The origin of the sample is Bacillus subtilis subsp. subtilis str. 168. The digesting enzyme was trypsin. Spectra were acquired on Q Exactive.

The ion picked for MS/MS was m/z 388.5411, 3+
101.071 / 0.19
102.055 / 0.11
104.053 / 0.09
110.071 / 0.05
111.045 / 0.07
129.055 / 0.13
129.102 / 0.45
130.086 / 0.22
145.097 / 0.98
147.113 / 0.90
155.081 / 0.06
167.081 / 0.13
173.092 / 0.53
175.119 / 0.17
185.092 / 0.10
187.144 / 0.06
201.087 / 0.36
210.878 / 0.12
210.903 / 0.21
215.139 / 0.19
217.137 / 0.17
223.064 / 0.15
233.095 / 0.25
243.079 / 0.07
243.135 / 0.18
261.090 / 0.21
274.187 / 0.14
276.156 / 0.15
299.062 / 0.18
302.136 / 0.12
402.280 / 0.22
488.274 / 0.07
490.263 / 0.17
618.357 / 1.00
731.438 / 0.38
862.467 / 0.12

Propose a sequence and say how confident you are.
* TAEMISEVRK (confident, 99%)

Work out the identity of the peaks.
147.113 = y1+ +K, 402.280 = y3+ +VR, 618.357 = y5+ +SE, 731.438 = y6+ +I, 862.467 = y7+ +M, 173.092 = b2+ +TA, 302.136 = b3+ +E, 129.102 = y1-H2O+, 130.086 = y1-NH3+, 155.081 = b2-H2O+, 145.097 = a2+, 201.087 = internal AE, 233.095 = internal EM-CO, 243.079 = internal EM-H2O, 261.090 = internal EM, 102.055 = immonium E, 104.053 = immonium M

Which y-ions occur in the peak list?
y1, y3, y5, y6 and y7.

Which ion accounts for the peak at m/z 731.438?
The peak at m/z 731.438 comes from y6+, that is, the last 6 residues (ISEVRK), charge 1+.

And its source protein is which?
4-hydroxy-tetrahydrodipicolinate reductase (dapB, P42976), residues 171 to 180.

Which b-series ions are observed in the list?
b2 and b3.